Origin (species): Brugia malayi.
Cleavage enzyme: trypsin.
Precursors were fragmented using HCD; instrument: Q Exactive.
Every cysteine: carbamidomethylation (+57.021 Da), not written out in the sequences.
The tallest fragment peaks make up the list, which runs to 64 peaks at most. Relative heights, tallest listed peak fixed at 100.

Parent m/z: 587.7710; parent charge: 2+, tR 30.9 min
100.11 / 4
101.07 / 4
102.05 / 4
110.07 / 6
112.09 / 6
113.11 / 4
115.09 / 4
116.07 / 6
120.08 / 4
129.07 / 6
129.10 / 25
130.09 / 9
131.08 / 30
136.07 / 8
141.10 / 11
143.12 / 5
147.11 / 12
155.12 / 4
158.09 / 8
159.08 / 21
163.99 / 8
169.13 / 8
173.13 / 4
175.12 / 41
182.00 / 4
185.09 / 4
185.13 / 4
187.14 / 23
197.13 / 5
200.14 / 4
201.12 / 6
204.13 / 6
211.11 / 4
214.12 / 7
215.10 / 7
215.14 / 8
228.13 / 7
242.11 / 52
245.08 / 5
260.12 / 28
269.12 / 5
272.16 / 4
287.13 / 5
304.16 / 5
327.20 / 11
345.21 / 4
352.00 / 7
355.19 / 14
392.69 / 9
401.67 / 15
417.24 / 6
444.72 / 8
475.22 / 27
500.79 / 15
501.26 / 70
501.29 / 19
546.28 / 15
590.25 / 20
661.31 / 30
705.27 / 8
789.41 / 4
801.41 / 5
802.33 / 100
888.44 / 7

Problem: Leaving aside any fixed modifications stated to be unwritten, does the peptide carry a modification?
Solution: No modifications to list.

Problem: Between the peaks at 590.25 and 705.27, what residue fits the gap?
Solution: Observed difference: 115.02. Matching residue: aspartate (D). Residue mass: 115.03.

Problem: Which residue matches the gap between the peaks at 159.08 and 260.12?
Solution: The spacing of 101.04 matches threonine (T), whose residue mass is 101.05.

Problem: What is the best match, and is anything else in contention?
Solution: SATIPDDGNER - 99%

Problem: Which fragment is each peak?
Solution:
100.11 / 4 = unassigned
101.07 / 4 = unassigned
102.05 / 4 = Imm-E
110.07 / 6 = unassigned
112.09 / 6 = Imm-R-NH3
113.11 / 4 = unassigned
115.09 / 4 = unassigned
116.07 / 6 = unassigned
120.08 / 4 = unassigned
129.07 / 6 = unassigned
129.10 / 25 = unassigned
130.09 / 9 = unassigned
131.08 / 30 = a2
136.07 / 8 = unassigned
141.10 / 11 = unassigned
143.12 / 5 = unassigned
147.11 / 12 = unassigned
155.12 / 4 = unassigned
158.09 / 8 = y1-NH3
159.08 / 21 = b2
163.99 / 8 = unassigned
169.13 / 8 = unassigned
173.13 / 4 = unassigned
175.12 / 41 = y1
182.00 / 4 = unassigned
185.09 / 4 = unassigned
185.13 / 4 = unassigned
187.14 / 23 = internal-TI-CO
197.13 / 5 = internal-TI-H2O
200.14 / 4 = unassigned
201.12 / 6 = unassigned
204.13 / 6 = unassigned
211.11 / 4 = unassigned
214.12 / 7 = unassigned
215.10 / 7 = unassigned
215.14 / 8 = internal-TI
228.13 / 7 = unassigned
242.11 / 52 = b3-H2O
245.08 / 5 = unassigned
260.12 / 28 = b3
269.12 / 5 = unassigned
272.16 / 4 = unassigned
287.13 / 5 = y2-NH3
304.16 / 5 = y2
327.20 / 11 = unassigned
345.21 / 4 = unassigned
352.00 / 7 = unassigned
355.19 / 14 = b4-H2O
392.69 / 9 = unassigned
401.67 / 15 = y7++
417.24 / 6 = unassigned
444.72 / 8 = unassigned
475.22 / 27 = y4
500.79 / 15 = unassigned
501.26 / 70 = unassigned
501.29 / 19 = unassigned
546.28 / 15 = unassigned
590.25 / 20 = y5
661.31 / 30 = unassigned
705.27 / 8 = y6
789.41 / 4 = unassigned
801.41 / 5 = unassigned
802.33 / 100 = y7
888.44 / 7 = unassigned

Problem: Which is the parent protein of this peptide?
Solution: BMA-PAT-2 (bma-pat-2.1, A0A0I9R2P5), residues 93 to 103.

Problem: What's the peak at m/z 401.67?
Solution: Identity of m/z 401.67: y7++ - the last 7 residues (PDDGNER), charge 2+.